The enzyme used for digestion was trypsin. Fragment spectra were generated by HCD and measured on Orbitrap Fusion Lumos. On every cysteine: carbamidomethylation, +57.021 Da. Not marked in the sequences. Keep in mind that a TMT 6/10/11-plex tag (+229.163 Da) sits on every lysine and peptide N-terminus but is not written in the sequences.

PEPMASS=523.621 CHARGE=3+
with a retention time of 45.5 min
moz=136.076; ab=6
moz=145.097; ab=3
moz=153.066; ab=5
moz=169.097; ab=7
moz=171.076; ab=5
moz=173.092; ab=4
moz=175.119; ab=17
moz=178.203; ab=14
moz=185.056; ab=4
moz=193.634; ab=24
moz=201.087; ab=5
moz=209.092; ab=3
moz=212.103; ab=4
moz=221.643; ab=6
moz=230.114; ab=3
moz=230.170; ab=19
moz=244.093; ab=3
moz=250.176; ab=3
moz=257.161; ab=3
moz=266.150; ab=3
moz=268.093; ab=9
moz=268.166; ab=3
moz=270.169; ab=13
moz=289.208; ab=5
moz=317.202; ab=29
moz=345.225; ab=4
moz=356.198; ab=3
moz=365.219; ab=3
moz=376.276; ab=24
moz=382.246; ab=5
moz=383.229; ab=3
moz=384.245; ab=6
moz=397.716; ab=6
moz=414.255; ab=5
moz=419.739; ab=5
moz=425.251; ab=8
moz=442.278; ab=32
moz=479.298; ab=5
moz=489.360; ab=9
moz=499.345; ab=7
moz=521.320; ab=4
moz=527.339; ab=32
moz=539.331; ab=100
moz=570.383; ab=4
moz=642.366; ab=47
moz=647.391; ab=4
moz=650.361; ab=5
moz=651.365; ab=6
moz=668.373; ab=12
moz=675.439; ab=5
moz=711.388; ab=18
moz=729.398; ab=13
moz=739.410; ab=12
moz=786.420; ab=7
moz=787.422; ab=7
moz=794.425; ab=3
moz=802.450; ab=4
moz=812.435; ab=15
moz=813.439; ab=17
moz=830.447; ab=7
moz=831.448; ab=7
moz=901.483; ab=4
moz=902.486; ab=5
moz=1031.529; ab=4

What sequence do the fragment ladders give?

Precursor neutral mass is 1567.841 Da (m/z 523.621, charge state 3+).

From the C-terminus, the y series, with water plus one proton (19.018) as its origin:
y1 175.119: +156.101 = R
y3 345.225: +170.106 = possibly A + V, or G + L/I
y4 442.278: +97.053 = P
y5 539.331: +97.053 = P
y6 668.373: +129.042 = E
y7 739.410: +71.037 = A
Subtracting the last y ion from MH+: 829.44 = a gap that this step does not resolve

b ions: N-terminus first, starting mass one proton (1.007):
b1 317.202: +316.195 = S with the terminal +229.16
b2 414.255: +97.053 = P
b3 527.339: +113.084 = L/I
b4 642.366: +115.027 = D
b5 729.398: +87.032 = S
b6 830.447: +101.049 = T
b7 901.483: +71.036 = A

Reading, N- to C-terminus: SPLDSTAEPP{170.106}R (unresolved stretches are given as masses). L = Leu or Ile.

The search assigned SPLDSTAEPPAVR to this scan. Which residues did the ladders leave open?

AV weighs 170.106, for the gap of 170.106.
Total: 1567.841 Da calculated, 1567.841 Da from the precursor.

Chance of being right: 0.99
Marked peaks: y1 = 175.119; y3 = 345.225; y4 = 442.278; y4 2+ = 221.643; y5 = 539.331; y5 2+ = 270.169; y6 = 668.373; y7 = 739.410; b1 = 317.202; b2 = 414.255; b3 = 527.339; b4 = 642.366; b5 = 729.398; b6 = 830.447; b7 = 901.483; y2-NH3 = 257.161; y4-NH3 = 425.251; y6-H2O = 650.361; b5-H2O = 711.388; b6-H2O = 812.435; a1 = 289.208; a3 = 499.345; a6 = 802.450; internal-TA-CO = 145.097; internal-PA = 169.097; internal-TA = 173.092; internal-AE = 201.087; internal-PPA = 266.150; internal-PAV = 268.166; internal-PPAV = 365.219; intact tag = 230.170; b6 isotope = 831.448